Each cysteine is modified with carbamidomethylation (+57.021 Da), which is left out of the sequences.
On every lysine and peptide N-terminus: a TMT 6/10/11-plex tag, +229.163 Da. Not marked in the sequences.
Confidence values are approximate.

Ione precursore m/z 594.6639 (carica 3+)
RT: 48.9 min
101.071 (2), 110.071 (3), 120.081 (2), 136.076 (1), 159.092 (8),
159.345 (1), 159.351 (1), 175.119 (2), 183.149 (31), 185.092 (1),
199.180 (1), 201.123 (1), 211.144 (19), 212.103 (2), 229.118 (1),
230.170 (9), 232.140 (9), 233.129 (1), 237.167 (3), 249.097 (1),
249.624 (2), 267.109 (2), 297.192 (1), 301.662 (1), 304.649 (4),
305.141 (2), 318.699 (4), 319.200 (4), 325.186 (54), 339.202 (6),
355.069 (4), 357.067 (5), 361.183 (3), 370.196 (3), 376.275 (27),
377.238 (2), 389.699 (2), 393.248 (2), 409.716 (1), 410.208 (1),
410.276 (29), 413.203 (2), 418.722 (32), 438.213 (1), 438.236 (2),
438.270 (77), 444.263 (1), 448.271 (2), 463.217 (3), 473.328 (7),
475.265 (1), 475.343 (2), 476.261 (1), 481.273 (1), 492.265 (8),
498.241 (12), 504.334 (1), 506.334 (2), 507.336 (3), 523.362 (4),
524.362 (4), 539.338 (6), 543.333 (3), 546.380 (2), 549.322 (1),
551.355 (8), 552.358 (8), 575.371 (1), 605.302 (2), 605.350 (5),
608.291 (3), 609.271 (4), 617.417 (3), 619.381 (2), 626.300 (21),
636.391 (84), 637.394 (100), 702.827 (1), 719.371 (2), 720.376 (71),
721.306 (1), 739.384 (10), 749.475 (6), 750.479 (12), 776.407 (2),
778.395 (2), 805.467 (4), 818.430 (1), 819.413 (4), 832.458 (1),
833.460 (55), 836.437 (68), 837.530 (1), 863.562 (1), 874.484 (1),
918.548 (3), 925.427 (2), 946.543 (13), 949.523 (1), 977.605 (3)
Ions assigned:
y1 +R	175.119
y2 +G	232.140
y3 +E	361.183
y4 +H	498.241
y4++	249.624
y5 +Q	626.300
y6 +I	739.384
y6++	370.196
y7 +P	836.437
y7++	418.722
y8 +I	949.523
y8++	475.265
b1 +F	377.238
b2 +D	492.265
b3 +L	605.350
b4 +D	720.376
b5 +L	833.460
b6 +I	946.543
y5-H2O	608.291
y5-NH3	609.271
y5-H2O++	304.649
y5-NH3++	305.141
y7-H2O	818.430
y7-NH3	819.413
y7-H2O++	409.716
y7-NH3++	410.208
a5	805.467
a6	918.548
internal-PIQ	339.202
internal-PIQH	476.261
internal-PIQHE	605.302
imm(Q)	101.071
imm(H)	110.071
imm(F)	120.081
cleaved tag	230.170
Putative peptide: FDLDLIPIQHEGR - 99%
Modified residues: only the fixed ones | Molecular formula: C78[13C]4H129N20[15N]O23 | Precursor mass error: +1.3 ppm | Bond coverage: 12 of 12 | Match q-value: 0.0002 | Protein's organism: Oceanidesulfovibrio marinus

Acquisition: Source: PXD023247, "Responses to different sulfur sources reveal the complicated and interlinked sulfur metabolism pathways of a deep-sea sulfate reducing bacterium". The sample was prepared from Oceanidesulfovibrio marinus. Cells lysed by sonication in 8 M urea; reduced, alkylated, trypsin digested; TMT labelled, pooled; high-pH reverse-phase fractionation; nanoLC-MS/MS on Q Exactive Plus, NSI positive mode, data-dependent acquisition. Recorded for this sample: run type: fraction series; strain: CS1; material: cells. For digestion, trypsin was used. Mass spectrometer Q Exactive Plus, fragmentation HCD.